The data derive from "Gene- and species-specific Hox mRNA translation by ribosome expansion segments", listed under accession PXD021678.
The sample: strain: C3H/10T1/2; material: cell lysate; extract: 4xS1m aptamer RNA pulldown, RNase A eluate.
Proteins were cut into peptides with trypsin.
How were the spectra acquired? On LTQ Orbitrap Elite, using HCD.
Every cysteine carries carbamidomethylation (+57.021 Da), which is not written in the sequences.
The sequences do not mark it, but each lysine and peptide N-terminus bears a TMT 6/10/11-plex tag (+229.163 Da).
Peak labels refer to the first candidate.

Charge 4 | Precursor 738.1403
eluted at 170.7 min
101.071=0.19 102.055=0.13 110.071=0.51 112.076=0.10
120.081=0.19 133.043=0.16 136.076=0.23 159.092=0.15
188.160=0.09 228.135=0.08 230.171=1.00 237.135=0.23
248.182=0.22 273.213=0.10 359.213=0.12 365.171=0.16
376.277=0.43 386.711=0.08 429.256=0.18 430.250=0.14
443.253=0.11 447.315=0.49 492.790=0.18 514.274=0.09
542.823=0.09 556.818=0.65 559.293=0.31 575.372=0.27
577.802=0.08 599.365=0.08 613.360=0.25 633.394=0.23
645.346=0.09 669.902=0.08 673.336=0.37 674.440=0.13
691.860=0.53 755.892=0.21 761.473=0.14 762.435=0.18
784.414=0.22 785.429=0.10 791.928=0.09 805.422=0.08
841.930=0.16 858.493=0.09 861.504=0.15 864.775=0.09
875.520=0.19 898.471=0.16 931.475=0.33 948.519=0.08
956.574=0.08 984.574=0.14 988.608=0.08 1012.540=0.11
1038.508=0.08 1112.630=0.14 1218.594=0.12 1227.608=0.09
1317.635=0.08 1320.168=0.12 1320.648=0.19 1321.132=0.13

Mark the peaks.
* 101.071 = imm(Q)
* 102.055 = imm(E)
* 133.043 = imm(C(cam))
* 136.076 = imm(Y)
* 159.092 = imm(W)
* 230.171 = cleaved tag
* 359.213 = b1
* 376.277 = y1
* 430.250 = b2
* 447.315 = y2
* 559.293 = b3
* 577.802 = b8++
* 633.394 = y3
* 673.336 = b4
* 691.860 = b10++
* 755.892 = b11++
* 762.435 = y4
* 784.414 = y10++
* 805.422 = b12++
* 841.930 = y11++
* 861.504 = y5
* 898.471 = y12++
* 1038.508 = b7-NH3

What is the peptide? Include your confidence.
  EAENPREVLDQVCYRVEWAK (prob. 99%)
Another precursor seems to contribute: REEQIVQLLNSVQAK (3+, m/z 738.44): y3 575.372, y4 674.440, y5 761.473, y6 875.520, b6 984.574, b7 1112.630